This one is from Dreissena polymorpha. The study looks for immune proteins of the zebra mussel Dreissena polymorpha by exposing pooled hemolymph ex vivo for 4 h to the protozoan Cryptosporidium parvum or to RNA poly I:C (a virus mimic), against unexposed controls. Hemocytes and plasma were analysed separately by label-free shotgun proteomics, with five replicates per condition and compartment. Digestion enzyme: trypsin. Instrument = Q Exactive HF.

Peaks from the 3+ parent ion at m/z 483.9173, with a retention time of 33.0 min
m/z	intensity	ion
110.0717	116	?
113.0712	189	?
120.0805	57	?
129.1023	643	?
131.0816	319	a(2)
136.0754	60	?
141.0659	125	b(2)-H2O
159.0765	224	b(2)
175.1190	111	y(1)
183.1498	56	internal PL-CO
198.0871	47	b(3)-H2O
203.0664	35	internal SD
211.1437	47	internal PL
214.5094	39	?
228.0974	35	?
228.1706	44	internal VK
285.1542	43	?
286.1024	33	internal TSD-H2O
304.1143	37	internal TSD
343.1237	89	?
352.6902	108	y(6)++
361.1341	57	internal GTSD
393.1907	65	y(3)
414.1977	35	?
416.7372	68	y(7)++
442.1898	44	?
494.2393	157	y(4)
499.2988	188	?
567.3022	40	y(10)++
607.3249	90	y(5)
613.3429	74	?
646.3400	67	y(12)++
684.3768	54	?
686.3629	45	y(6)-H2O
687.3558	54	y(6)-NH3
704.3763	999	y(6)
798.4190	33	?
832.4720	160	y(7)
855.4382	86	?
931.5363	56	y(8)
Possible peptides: {"GTGTSDVKPLTMSR": "99%"}
Modified residues: none; Molecular formula: C59H104N18O22S; Calculated mass: 1448.7293 Da; Precursor error: +0.5 ppm; Bonds covered: 9 of 13; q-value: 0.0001; Protein's organism: Dreissena polymorpha; Order not fixed by the main ion series: G1-T2, G3-T4, S5-D6, M12-S13